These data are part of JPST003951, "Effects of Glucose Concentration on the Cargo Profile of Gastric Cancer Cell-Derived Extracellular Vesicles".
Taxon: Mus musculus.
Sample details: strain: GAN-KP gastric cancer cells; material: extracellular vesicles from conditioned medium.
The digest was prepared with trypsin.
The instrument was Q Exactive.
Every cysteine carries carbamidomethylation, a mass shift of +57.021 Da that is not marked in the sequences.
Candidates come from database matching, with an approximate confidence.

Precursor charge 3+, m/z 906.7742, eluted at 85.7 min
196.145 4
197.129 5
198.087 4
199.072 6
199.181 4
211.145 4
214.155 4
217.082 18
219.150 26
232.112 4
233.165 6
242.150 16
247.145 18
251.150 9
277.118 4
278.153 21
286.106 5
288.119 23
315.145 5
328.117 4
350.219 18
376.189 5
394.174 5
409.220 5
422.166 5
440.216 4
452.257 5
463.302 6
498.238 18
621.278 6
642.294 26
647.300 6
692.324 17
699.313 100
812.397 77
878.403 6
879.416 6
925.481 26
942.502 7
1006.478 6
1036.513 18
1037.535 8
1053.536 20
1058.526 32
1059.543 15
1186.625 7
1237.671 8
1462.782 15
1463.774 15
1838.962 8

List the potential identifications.
#1 VFSSEAAWQCVSEALQILGGSGYMK | 99%

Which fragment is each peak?
278.15 [y_2+]; 498.24 [y_4+]; 642.29 [y_6+]; 699.31 [y_7+]; 812.40 [y_8+]; 925.48 [y_9+]; 1053.54 [y_10+]; 1237.67 [y_12+]; 247.15 [b_2+]; 692.32 [b_7+]; 878.40 [b_8+]; 1036.51 [y_10-NH3+]; 219.15 [a_2+]; 199.07 [int. SE-H2O]; 214.16 [int. LQ-CO]; 217.08 [int. SE]; 242.15 [int. LQ]; 288.12 [int. SEA]; 315.15 [int. WQ]

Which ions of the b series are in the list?
b2, b7 and b8.

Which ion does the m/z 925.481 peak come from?
The peak at m/z 925.481 belongs to y_9+, i.e. the last 9 residues (ILGGSGYMK), charge 1+.

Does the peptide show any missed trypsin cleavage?
Missed cleavages: none.